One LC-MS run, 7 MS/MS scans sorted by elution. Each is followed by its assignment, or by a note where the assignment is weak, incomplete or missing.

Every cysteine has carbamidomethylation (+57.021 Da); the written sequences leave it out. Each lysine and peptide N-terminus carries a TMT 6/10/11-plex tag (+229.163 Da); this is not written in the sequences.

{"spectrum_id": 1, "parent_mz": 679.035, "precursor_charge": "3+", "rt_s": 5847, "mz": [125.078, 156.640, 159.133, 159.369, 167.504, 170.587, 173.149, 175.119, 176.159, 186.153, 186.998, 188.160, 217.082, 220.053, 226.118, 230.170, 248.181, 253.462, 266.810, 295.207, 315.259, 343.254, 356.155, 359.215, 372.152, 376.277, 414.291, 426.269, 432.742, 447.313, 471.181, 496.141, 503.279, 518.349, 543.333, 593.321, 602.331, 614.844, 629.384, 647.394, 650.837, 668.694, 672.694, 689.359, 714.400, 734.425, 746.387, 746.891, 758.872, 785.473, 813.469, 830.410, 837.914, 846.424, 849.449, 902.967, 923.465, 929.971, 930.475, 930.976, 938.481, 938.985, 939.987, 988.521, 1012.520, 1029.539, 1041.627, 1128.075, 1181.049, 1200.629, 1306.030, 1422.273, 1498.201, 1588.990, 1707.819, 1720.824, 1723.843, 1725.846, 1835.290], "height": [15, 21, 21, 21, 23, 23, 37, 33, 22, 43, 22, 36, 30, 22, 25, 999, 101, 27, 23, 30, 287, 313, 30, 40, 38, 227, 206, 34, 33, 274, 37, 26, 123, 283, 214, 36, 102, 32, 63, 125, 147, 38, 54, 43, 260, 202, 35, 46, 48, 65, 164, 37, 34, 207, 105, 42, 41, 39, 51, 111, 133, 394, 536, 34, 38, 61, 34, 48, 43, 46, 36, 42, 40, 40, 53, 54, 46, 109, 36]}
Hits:
1. IAENGVSERDSEAAK with an M+1 precursor - secure, 99%
Peak annotations: int. SE = 217.082 | intact tag = 230.170 | a1 = 315.259 | b1 = 343.254 | int. AENG = 372.152 | y1 = 376.277 | b2 = 414.291 | y2 = 447.313 | y7^2 = 503.279 | y3 = 518.349 | b3 = 543.333 | b9^2 = 593.321 | y4-H2O = 629.384 | y4 = 647.394 | b10^2 = 650.837 | parent-H2O^3 = 672.694 | y11^2 = 689.359 | b5 = 714.400 | y5 = 734.425 | y12^2 = 746.387 | y12^2 iso1 = 746.891 | b12^2 = 758.872 | a6 = 785.473 | b6 = 813.469 | y14-NH3^2 = 837.914 | y14^2 = 846.424 | y6 = 849.449 | y7-NH3 = 988.521 | b8-NH3 = 1012.520 | b8 = 1029.539

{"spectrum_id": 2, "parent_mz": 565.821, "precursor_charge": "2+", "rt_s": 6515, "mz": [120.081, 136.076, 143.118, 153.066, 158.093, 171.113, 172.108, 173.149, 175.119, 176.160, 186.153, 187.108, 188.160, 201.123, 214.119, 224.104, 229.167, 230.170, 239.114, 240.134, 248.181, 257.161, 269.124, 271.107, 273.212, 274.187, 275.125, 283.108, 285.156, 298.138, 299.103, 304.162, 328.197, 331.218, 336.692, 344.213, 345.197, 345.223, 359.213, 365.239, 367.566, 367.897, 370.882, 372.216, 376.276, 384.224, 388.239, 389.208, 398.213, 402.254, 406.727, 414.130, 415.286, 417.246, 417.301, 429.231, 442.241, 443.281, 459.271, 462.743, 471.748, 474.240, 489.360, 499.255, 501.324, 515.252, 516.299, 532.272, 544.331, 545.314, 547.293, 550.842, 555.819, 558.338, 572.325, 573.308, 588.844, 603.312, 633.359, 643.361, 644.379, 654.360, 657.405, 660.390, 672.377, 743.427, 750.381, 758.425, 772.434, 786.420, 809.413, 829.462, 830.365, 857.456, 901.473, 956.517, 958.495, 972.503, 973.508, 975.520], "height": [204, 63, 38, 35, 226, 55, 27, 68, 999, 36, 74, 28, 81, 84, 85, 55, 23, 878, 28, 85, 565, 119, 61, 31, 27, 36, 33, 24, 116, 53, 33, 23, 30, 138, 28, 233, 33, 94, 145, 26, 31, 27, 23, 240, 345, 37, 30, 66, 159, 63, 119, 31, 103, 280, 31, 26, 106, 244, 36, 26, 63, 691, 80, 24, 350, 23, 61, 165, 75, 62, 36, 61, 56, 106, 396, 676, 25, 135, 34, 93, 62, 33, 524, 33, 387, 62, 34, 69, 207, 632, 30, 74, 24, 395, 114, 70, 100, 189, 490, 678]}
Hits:
1. Q(+0.98)DVVNAVR - secure, 99%
Peak annotations: y1-NH3 = 158.093 | y1 = 175.119 | intact tag = 230.170 | y2-NH3 = 257.161 | y2 = 274.187 | int. VNA = 285.156 | y3-NH3 = 328.197 | a1 = 331.218 | y3 = 345.223 | b1 = 359.213 | int. VVNA = 384.224 | y4-NH3 = 442.241 | y4 = 459.271 | b2 = 474.240 | a3 = 545.314 | y5 = 558.338 | b3 = 573.308 | a4 = 644.379 | b4-H2O = 654.360 | y6 = 657.405 | b4 = 672.377 | a5 = 758.425 | y7 = 772.434 | b5 = 786.420 | a6 = 829.462 | b6 = 857.456 | b7 = 956.517

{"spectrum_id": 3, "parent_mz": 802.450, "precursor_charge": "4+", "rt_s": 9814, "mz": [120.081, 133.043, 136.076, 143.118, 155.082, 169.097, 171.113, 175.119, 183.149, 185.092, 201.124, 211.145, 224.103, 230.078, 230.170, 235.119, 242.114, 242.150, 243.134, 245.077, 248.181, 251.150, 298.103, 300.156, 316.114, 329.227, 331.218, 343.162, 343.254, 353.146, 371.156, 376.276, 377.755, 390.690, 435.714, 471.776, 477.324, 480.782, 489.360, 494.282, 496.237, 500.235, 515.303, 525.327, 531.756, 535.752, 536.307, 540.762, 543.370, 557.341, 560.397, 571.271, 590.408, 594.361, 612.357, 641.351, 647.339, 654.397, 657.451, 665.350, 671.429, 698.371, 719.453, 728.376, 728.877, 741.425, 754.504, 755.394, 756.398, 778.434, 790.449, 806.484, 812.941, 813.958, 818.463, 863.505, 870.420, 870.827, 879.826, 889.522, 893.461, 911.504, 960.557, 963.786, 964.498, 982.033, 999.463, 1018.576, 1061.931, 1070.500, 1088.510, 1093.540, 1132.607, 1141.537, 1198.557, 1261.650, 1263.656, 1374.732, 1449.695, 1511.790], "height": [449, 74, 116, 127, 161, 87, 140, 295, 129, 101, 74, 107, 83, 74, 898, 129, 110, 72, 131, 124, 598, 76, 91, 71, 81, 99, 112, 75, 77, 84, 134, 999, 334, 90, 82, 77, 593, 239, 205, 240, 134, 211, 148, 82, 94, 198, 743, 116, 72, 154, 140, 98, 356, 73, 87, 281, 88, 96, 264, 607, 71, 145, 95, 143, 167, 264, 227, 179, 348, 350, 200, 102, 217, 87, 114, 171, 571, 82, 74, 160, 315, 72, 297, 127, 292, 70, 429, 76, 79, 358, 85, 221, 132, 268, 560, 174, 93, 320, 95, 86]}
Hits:
1. LTTTSGVQDELHLPLNSPLPGSELTK with an M+1 precursor - probable, 95%
Peak annotations: int. PGS-H2O = 224.103 | intact tag = 230.170 | int. PGS = 242.114 | int. VQD = 343.162 | b1 = 343.254 | int. PGSE = 371.156 | y1 = 376.276 | y7-H2O^2 = 471.776 | y2 = 477.324 | y7^2 = 480.782 | y3 = 590.408 | y4 = 719.453 | b12^2 = 756.398 | b6 = 790.449 | y5 = 806.484 | b13^2 = 812.941 | y6 = 863.505 | b7 = 889.522 | y7 = 960.557 | b9 = 1132.607 | b10 = 1261.650 | b11 = 1374.732 | b12 = 1511.790

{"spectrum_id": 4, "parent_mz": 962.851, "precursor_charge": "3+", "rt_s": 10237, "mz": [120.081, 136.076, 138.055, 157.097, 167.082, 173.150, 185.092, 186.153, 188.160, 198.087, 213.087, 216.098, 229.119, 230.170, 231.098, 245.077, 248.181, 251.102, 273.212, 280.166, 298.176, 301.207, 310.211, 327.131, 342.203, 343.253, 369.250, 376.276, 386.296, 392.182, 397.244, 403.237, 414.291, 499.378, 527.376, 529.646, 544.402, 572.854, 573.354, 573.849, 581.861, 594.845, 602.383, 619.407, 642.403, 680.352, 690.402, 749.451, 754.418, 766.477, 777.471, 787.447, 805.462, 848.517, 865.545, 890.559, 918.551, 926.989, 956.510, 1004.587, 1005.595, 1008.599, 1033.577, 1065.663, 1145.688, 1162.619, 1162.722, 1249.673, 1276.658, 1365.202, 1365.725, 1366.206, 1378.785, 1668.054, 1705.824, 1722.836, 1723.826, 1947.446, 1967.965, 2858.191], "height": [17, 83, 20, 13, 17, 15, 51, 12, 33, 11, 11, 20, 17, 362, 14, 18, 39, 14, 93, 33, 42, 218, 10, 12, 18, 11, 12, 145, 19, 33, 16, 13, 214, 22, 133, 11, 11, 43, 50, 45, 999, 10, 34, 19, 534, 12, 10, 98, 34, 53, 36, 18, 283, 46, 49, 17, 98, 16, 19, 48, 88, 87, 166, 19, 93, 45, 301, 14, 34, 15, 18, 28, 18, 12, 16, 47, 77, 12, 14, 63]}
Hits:
1. ALLDYLDENTETDPSLVFSRK with an M+2 precursor - secure, 98%
Peak annotations: imm(F) = 120.081 | imm(Y) = 136.076 | int. PS-CO = 157.097 | int. PS-H2O = 167.082 | int. PS = 185.092 | int. NT-H2O = 198.087 | int. DP = 213.087 | int. NT = 216.098 | int. LD = 229.119 | intact tag = 230.170 | int. TE = 231.098 | int. DE = 245.077 | a1 = 273.212 | int. PSL-H2O = 280.166 | int. PSL = 298.176 | b1 = 301.207 | y3^2 = 310.211 | int. LLD = 342.203 | y1 = 376.276 | a2 = 386.296 | int. LDY = 392.182 | int. PSLV = 397.244 | b2 = 414.291 | a3 = 499.378 | b3 = 527.376 | y8-H2O^2 = 572.854 | y8-H2O^2 iso1 = 573.354 | y8^2 = 581.861 | y3-NH3 = 602.383 | y3 = 619.407 | b4 = 642.403 | y4-NH3 = 749.451 | y11^2 = 754.418 | y4 = 766.477 | a5 = 777.471 | b5 = 805.462 | y5-NH3 = 848.517 | y5 = 865.545 | a6 = 890.559 | b6 = 918.551 | parent-NH3^3 = 956.510 | b7 = 1033.577 | y7 = 1065.663 | y8-NH3 = 1145.688 | b8 = 1162.619 | y8 = 1162.722 | b9 = 1276.658 | y10 = 1378.785 | b13 = 1722.836 | b13 iso1 = 1723.826

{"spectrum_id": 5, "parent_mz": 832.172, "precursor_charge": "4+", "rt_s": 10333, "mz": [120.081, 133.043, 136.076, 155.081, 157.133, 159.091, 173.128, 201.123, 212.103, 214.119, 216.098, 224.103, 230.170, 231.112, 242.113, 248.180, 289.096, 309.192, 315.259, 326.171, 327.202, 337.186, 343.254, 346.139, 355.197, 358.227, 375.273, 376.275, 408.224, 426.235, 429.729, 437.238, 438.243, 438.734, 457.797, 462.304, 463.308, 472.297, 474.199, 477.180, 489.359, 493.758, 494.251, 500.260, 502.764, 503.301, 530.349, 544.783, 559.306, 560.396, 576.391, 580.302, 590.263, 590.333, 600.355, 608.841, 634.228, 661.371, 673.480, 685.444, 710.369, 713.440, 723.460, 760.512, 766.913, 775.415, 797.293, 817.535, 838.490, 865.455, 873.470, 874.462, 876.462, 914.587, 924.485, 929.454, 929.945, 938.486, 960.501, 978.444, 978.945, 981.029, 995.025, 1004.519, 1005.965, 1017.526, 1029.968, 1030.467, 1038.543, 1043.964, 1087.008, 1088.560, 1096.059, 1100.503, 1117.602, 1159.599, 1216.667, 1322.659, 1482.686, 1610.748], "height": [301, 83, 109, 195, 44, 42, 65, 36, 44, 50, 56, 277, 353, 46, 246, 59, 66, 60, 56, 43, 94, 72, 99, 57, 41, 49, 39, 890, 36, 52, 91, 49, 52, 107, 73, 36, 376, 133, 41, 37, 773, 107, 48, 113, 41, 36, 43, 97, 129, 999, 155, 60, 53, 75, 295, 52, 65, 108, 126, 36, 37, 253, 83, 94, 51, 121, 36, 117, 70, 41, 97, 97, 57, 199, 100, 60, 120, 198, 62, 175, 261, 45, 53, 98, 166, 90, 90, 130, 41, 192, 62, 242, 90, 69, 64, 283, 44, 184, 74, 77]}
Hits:
1. IEQLCSGAAYCQFMDM(+15.99)LFPGSIALK with an M+1 precursor - uncertain, 50%
2. IEQLCSGAAYCQFM(+15.99)DMLFPGSIALK with an M+1 precursor - uncertain, 45%
Peak annotations (first sequence): imm(F) = 120.081 | imm(C(cam)) = 133.043 | imm(Y) = 136.076 | int. PG = 155.081 | int. SI-CO = 173.128 | int. SI = 201.123 | int. SGA = 216.098 | int. PGS-H2O = 224.103 | intact tag = 230.170 | int. PGS = 242.113 | int. CQ = 289.096 | a1 = 315.259 | b1 = 343.254 | int. PGSI = 355.197 | y1 = 376.275 | int. PGSIA = 426.235 | y7^2 = 457.797 | b2 = 472.297 | y2 = 489.359 | y3 = 560.396 | b3 = 600.355 | y4 = 673.480 | a4 = 685.444 | b4 = 713.440 | y5 = 760.512 | y12-H2O^2 = 775.415 | y6 = 817.535 | b5 = 873.470 | y7 = 914.587 | b6 = 960.501 | b7 = 1017.526 | b8 = 1088.560 | b9 = 1159.599 | b10 = 1322.659 | b11 = 1482.686 | b12 = 1610.748

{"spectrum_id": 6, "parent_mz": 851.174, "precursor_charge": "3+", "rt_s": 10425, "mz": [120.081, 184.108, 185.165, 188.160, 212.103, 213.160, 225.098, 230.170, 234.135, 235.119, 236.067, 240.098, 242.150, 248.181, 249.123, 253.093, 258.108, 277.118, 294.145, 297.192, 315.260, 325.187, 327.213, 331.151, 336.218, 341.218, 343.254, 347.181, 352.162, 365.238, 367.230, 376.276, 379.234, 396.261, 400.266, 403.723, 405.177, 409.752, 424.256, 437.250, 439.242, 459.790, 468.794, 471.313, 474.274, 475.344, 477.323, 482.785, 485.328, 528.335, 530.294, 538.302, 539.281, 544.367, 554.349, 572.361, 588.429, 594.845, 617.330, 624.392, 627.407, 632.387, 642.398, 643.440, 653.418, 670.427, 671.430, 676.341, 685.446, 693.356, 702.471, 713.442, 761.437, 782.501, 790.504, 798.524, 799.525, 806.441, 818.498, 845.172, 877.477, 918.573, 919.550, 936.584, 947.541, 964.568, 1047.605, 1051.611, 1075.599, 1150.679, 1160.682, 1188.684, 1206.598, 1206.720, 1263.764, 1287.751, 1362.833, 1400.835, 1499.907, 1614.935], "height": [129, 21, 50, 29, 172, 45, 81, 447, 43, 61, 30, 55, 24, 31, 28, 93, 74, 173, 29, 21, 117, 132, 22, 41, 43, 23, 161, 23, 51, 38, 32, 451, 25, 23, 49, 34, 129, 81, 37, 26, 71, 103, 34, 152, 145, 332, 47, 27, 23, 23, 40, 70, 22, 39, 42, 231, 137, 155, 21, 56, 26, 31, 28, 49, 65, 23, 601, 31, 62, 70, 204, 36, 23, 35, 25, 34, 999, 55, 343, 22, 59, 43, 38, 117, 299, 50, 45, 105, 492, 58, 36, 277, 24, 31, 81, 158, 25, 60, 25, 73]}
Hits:
1. IQTVFEQLVLVDHPNIVK with an M+1 precursor - secure, 99%
Peak annotations: imm(F) = 120.081 | int. PN-CO = 184.108 | int. LV-CO = 185.165 | int. PN = 212.103 | int. LV = 213.160 | int. DH-CO = 225.098 | intact tag = 230.170 | int. HP = 235.119 | int. EQ-H2O = 240.098 | int. QL = 242.150 | int. FE-CO = 249.123 | int. DH = 253.093 | int. EQ = 258.108 | int. FE = 277.118 | a1 = 315.260 | int. PNI = 325.187 | int. QLV = 341.218 | b1 = 343.254 | int. VDH = 352.162 | y1 = 376.276 | y5^2 = 400.266 | int. FEQ = 405.177 | int. PNIV = 424.256 | y6^2 = 468.794 | b2 = 471.313 | y2 = 475.344 | a3 = 544.367 | b3-H2O = 554.349 | b3 = 572.361 | y3 = 588.429 | y9^2 = 632.387 | b4-H2O = 653.418 | b4 = 671.430 | y4-NH3 = 685.446 | y4 = 702.471 | y5-NH3 = 782.501 | a5 = 790.504 | y5 = 799.525 | b5 = 818.498 | parent-NH3^3 = 845.172 | y6-NH3 = 919.550 | y6 = 936.584 | b6 = 947.541 | a7 = 1047.605 | y7 = 1051.611 | b7 = 1075.599 | y8 = 1150.679 | a8 = 1160.682 | b8 = 1188.684 | y9 = 1263.764 | b9 = 1287.751 | y10 = 1362.833 | b10 = 1400.835 | b11 = 1499.907 | b12 = 1614.935

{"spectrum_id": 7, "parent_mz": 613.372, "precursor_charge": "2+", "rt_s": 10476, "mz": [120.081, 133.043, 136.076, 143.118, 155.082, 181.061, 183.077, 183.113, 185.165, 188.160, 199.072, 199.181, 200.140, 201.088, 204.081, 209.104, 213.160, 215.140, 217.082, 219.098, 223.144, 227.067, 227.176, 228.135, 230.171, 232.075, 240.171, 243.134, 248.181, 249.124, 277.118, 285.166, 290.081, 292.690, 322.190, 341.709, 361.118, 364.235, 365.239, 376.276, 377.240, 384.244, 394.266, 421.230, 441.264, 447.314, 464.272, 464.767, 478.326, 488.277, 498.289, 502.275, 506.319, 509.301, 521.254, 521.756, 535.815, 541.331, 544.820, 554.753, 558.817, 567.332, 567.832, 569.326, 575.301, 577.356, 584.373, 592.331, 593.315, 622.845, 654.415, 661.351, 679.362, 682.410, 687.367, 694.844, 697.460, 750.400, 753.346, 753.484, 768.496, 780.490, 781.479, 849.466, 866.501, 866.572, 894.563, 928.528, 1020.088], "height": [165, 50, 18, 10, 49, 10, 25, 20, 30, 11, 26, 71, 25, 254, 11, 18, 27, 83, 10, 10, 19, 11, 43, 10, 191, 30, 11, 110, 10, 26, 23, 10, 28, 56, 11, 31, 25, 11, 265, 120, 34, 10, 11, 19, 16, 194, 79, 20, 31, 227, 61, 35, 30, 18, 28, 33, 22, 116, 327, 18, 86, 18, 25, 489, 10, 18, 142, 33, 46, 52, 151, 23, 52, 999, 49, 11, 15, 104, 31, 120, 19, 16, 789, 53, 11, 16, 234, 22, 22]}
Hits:
1. PGGGALVLLEA - secure, 99%
Peak annotations: int. LV-CO = 185.165 | int. LL-CO = 199.181 | y2-H2O = 201.088 | int. LV = 213.160 | int. LE-CO = 215.140 | y2 = 219.098 | int. LL = 227.176 | intact tag = 230.171 | int. LE = 243.134 | b2 = 384.244 | b3 = 441.264 | b4 = 498.289 | a5 = 541.331 | b5 = 569.326 | a6 = 654.415 | b6 = 682.410 | a7 = 753.484 | b7 = 781.479 | a8 = 866.572 | b8 = 894.563

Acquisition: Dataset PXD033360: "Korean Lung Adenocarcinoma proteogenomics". Species of origin: Homo sapiens. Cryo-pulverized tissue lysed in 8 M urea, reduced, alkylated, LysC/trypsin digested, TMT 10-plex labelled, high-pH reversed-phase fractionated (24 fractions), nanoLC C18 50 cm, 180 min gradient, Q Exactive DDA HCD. Sample details: material: lung tissue; clinical group: never-smoker lung adenocarcinoma without EGFR or ALK alteration; extract: tryptic peptides, high-pH reversed-phase fraction, global proteome; fraction: 21. Protease for the digest: trypsin. The fragmentation method was HCD, and the measurements were made on Q Exactive.